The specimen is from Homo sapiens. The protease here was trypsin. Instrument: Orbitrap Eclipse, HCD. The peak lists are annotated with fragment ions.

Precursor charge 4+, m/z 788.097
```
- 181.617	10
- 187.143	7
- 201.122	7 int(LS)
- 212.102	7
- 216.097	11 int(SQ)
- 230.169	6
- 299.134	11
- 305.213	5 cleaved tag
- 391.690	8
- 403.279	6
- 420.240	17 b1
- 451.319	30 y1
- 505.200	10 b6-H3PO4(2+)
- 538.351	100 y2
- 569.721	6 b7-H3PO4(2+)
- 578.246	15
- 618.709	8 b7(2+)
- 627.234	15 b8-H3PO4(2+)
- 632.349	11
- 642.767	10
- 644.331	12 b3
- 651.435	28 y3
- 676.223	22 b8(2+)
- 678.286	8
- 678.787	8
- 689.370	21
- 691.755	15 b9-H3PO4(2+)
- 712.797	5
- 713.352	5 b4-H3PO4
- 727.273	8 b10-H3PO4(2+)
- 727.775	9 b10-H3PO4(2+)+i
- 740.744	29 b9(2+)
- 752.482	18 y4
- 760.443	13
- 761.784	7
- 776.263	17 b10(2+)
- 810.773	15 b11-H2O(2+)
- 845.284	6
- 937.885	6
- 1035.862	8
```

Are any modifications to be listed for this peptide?
Yes. On the peptide: a TMTpro tag on the N-terminus, phosphorylation on S4, phosphorylation on S5 and a TMTpro tag on K22.

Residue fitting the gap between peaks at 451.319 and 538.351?
Observed 87.032, residue mass 87.032, matched to serine (S).

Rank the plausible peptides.
[TMTpro]-DSHS[Phospho]S[Phospho]EEDEASSQTDLSQTISK[TMTpro] - 90%; or [TMTpro]-DS[Phospho]HSS[Phospho]EEDEASSQTDLSQTISK[TMTpro] - 5%

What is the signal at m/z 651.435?
The signal at m/z 651.435 corresponds to y3, namely the last 3 residues (ISK), charge 1+.

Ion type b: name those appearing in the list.
b1, b3, b7, b8, b9 and b10.

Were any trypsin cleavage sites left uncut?
Count: 0.